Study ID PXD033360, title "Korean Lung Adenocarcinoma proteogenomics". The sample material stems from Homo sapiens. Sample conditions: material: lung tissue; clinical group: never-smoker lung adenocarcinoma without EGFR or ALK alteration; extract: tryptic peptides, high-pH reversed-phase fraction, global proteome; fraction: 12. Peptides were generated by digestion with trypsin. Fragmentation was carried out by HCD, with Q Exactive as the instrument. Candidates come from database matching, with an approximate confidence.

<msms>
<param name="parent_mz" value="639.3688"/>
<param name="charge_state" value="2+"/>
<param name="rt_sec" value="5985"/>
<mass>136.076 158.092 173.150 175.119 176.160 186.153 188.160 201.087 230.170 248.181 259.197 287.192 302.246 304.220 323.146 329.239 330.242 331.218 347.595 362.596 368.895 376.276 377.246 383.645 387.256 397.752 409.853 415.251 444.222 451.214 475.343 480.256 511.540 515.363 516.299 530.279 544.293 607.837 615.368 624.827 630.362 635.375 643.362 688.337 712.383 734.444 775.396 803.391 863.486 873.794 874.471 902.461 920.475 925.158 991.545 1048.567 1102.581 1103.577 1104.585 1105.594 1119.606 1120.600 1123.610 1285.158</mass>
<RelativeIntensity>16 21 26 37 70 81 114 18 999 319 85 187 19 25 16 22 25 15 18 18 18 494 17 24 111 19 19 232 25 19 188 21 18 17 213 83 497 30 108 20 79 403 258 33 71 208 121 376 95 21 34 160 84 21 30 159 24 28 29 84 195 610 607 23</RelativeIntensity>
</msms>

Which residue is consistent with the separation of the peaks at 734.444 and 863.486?
The two peaks differ by 129.042; this matches glutamate (E), residue mass 129.043.

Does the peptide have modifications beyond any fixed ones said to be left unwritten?
Yes. On the peptide: a TMT 6/10/11-plex tag on the N-terminus, carbamidomethylation on C5 and a TMT 6/10/11-plex tag on K7.

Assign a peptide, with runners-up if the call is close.
[+229.1629]-GQEVC[+57.0215]VK[+229.1629]
Match confidence: near certain, 99%
Not ruled out: none close

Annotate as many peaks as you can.
whole tag at 230.170, a1 at 259.197, b1 at 287.192, y1 at 376.276, a2 at 387.256, b2 at 415.251, y2 at 475.343, a3 at 516.299, b3 at 544.293, a4 at 615.368, parent-H2O++ at 630.362, y3 at 635.375, b4 at 643.362, y4 at 734.444, a5 at 775.396, b5 at 803.391, y5 at 863.486, a6 at 874.471, b6 at 902.461, y6 at 991.545

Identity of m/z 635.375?
The identity of the m/z 635.375 peak is y3: the last 3 residues (CVK), charge 1+.

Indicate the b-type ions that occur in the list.
b1, b2, b3, b4, b5 and b6.

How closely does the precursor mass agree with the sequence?
Calculation gives m/z 639.3680, hence an error of +1.2 ppm.

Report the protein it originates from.
Eukaryotic translation initiation factor 5B (EIF5B, O60841), residues 1154 to 1160.